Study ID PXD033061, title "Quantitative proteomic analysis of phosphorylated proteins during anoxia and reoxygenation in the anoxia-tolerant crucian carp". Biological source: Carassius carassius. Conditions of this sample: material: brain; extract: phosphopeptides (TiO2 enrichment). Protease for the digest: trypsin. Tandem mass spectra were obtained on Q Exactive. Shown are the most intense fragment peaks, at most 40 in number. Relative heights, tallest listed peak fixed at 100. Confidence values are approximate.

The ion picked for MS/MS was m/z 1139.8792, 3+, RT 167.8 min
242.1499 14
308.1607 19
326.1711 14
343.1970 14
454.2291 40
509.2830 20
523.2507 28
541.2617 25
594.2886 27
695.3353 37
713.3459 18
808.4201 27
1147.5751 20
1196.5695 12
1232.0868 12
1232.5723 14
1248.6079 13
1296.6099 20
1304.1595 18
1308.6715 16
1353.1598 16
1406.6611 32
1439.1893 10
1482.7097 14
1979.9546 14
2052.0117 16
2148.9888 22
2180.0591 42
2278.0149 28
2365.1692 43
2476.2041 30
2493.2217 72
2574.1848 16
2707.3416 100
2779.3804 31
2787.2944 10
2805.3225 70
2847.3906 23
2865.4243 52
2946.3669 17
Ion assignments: b23-NH3 = 2365.1692, b21-H2O = 2180.0591, b4 = 454.2291, b7-H2O = 695.3353, y12 = 1406.6611, y26-H3PO4 = 2779.3804, b5-H2O = 523.2507, b6-H2O = 594.2886, b8-H2O = 808.4201, b5 = 541.2617, y23++ = 1296.6099, y4 = 509.2830, y21-H3PO4++ = 1147.5751, b3-H2O = 308.1607, y24-H3PO4++ = 1304.1595, b7 = 713.3459, y27-H2O = 2946.3669, y12-H3PO4 = 1308.6715, y23-H2O = 2574.1848, y24++ = 1353.1598, y19-H3PO4 = 2052.0117, y27++ = 1482.7097, int LQ = 242.1499, b3 = 326.1711, int TLQ = 343.1970, y22++ = 1232.0868, y21++ = 1196.5695, y26++ = 1439.1893
Best candidate: [Gln->pyro-Glu]-QTLQSATIEAIEAVETVEDGEAIRGFS[Phospho]PQHK, probability 0.90
Elemental formula: C144H230N39O55P | Calculated monoisotopic mass: 3416.6137 Da | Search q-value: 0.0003 | Neutral mass: 3416.616 Da | Residues whose order the peaks leave open: Q1-L3, A6-T7, I11-D19, G20-S27, P28-K31